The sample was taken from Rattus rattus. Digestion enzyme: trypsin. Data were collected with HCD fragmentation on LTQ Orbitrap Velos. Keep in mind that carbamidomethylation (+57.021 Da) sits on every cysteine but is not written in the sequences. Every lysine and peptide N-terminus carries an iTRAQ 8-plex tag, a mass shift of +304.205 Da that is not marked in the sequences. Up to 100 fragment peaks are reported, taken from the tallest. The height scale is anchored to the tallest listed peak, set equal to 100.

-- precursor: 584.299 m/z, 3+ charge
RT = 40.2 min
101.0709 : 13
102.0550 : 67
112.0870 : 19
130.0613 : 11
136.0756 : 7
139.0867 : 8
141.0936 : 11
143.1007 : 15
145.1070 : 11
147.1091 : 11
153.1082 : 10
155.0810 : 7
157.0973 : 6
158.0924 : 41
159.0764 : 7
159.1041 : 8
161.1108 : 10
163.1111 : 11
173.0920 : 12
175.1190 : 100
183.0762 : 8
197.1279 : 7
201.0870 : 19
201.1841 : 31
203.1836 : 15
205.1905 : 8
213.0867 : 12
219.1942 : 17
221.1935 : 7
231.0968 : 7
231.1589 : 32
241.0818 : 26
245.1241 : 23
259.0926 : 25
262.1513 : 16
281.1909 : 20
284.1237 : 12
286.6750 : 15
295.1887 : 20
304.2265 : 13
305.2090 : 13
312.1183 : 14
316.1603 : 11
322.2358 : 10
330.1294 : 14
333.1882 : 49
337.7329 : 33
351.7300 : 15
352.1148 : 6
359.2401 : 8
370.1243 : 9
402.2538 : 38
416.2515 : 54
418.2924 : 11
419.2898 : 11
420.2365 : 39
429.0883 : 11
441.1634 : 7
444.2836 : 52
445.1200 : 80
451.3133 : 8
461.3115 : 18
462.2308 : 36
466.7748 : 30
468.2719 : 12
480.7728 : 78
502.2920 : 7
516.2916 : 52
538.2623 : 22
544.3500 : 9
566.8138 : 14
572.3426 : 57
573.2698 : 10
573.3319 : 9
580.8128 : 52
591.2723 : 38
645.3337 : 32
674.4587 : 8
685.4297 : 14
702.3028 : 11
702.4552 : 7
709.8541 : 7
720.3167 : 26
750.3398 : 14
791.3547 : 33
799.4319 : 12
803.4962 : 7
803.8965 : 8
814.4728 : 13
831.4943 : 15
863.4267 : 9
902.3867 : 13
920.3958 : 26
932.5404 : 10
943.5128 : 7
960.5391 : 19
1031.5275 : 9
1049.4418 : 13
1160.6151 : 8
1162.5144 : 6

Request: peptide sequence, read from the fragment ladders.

The precursor's neutral mass is 1749.875 Da, given m/z 584.299 and charge 3+.

Reading the y ions from the C-terminus, with water plus a proton (19.018) as the start:
y1 175.1190: +156.1012 = R
y2 262.1513: +87.0323 = S
y3 333.1882: +71.0369 = A
y4 462.2308: +129.0426 = E
y5 591.2723: +129.0415 = E
y6 720.3167: +129.0444 = E
y7 791.3547: +71.0380 = A
y8 920.3958: +129.0411 = E
y9 1049.4418: +129.0460 = E
y10 1162.5144: +113.0726 = L/I
From the final y ion to the full peptide (MH+): 588.37 = possibly Q + R, after taking off the terminal +304.21

b ions read from the N-terminal end; the starting point is a proton (1.007):
b1 461.3115: +460.3042 = R with the terminal +304.21
b3 702.4552: +241.1437 = possibly L/I + Q
b4 831.4943: +129.0391 = E
b5 960.5391: +129.0448 = E
b7 1160.6151: +200.0760 = possibly A + E

Across the two ladders, b 461.3115 to the complement of y 1162.5144: 128.06 = Q

The peptide matched here is RQLEEAEEEASR; its mass is calculated as 1749.880 Da. Telling L from I takes more than these masses.

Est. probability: 99%
Identified fragments:
* 175.1190 = y1
* 262.1513 = y2
* 333.1882 = y3
* 462.2308 = y4
* 591.2723 = y5
* 720.3167 = y6
* 791.3547 = y7
* 920.3958 = y8
* 1049.4418 = y9
* 1162.5144 = y10
* 461.3115 = b1
* 231.1589 = b1^2+
* 295.1887 = b2^2+
* 702.4552 = b3
* 351.7300 = b3^2+
* 831.4943 = b4
* 416.2515 = b4^2+
* 960.5391 = b5
* 480.7728 = b5^2+
* 516.2916 = b6^2+
* 1160.6151 = b7
* 580.8128 = b7^2+
* 645.3337 = b8^2+
* 709.8541 = b9^2+
* 158.0924 = y1-NH3
* 245.1241 = y2-NH3
* 316.1603 = y3-NH3
* 573.2698 = y5-H2O
* 702.3028 = y6-H2O
* 902.3867 = y8-H2O
* 572.3426 = b2-NH3
* 286.6750 = b2-NH3^2+
* 685.4297 = b3-NH3
* 814.4728 = b4-NH3
* 943.5128 = b5-NH3
* 674.4587 = a3
* 803.4962 = a4
* 932.5404 = a5
* 159.0764 = internal AS
* 173.0920 = internal EA-CO
* 183.0762 = internal EA-H2O
* 201.0870 = internal EA
* 231.0968 = internal EE-CO
* 241.0818 = internal EE-H2O
* 259.0926 = internal EE
* 312.1183 = internal EEA-H2O
* 330.1294 = internal EEA
* 101.0709 = imm(Q)
* 102.0550 = imm(E)
* 112.0870 = imm(R-NH3)
* 305.2090 = cleaved tag